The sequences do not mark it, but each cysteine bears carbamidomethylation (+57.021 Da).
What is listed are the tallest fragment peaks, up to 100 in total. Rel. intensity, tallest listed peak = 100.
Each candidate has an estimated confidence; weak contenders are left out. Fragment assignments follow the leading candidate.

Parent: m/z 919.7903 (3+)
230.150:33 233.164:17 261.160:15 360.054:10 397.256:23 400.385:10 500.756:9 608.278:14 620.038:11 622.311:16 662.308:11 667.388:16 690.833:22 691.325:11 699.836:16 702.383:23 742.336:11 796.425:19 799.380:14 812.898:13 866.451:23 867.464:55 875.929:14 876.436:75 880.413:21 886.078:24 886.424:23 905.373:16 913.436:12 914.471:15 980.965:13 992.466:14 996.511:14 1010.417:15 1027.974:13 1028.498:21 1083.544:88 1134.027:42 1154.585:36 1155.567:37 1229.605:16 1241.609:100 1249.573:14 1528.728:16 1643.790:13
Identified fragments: 230.150 -> int TK, 233.164 -> a2, 261.160 -> b2, 397.256 -> y3, 667.388 -> y6, 699.836 -> b12-18^2, 702.383 -> b6, 796.425 -> y7, 867.464 -> y8, 980.965 -> b18^2, 996.511 -> y9, 1083.544 -> y10, 1134.027 -> y21^2, 1154.585 -> y11, 1241.609 -> y12, 1643.790 -> y16
Rank 1: IFTKPDPQWDSTVSASEAENGVHLK via the M+1 peak (confidence 0.90)
Modified residues: none | Formula: C122H186N32O41 | Calculated monoisotopic mass: 2755.3453 Da | Bonds covered: 12 of 24 | Protein match: Inactive histone-lysine N-methyltransferase 2E (KMT2E, Q8IZD2) | Position in protein: 1372-1396 | Organism: Homo sapiens | Order not shown by the fragments: I1-F2, T3-K4, P5-D6, P7-W9, D10-V13, N20-V22, H23-K25

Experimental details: Sample species: Homo sapiens. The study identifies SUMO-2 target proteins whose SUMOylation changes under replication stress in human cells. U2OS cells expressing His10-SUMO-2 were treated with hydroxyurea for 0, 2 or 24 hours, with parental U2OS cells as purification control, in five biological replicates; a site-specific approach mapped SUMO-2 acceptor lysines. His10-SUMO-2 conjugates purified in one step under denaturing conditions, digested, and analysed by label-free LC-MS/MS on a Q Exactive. The sample: strain: U2OS; treatment: untreated; time: 0 h; extract: His10-SUMO-2 conjugate purification (denaturing). The peptides result from digestion with trypsin. Note that fragmentation was by HCD.